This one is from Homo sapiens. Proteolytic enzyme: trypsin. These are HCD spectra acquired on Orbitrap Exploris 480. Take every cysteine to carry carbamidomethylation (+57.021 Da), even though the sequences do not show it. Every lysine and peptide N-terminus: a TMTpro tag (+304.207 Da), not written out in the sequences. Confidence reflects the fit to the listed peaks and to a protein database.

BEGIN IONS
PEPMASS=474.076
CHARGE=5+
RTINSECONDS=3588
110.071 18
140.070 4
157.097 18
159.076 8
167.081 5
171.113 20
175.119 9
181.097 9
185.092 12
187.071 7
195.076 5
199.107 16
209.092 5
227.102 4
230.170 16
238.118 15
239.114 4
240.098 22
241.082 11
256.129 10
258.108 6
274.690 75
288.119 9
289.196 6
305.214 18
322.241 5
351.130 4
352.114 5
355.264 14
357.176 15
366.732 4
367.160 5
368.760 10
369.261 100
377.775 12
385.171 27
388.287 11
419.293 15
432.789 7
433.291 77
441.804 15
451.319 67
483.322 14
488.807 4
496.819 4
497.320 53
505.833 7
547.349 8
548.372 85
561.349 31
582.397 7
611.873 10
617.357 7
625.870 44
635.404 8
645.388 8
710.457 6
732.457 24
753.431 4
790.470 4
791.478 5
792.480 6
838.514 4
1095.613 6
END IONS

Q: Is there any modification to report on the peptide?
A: None to report.

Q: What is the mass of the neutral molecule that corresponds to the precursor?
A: 2365.344 Da = 5 × (m/z − 1.00728).

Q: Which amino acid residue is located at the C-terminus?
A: K (lysine).

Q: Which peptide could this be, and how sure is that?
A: KQQQEPTGEPSPK (99%)

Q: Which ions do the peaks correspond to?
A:
451.319,y1
548.372,y2
274.690,y2++
635.404,y3
732.457,y4
366.732,y4++
369.261,b1++
433.291,b2++
497.320,b3++
561.349,b4++
625.870,b5++
753.431,b8++
488.807,b3-NH3++
617.357,b5-NH3++
157.097,int(PS-CO)
159.076,int(TG)
167.081,int(PS-H2O)
171.113,int(PT-CO)
181.097,int(PT-H2O)
185.092,int(PS)
187.071,int(GE)
199.107,int(PT)
209.092,int(EP-H2O)
227.102,int(EP)
238.118,int(PTG-H2O)
240.098,int(QE-H2O)
256.129,int(PTG)
258.108,int(QE)
288.119,int(TGE)
385.171,int(EPTG)
305.214,intact tag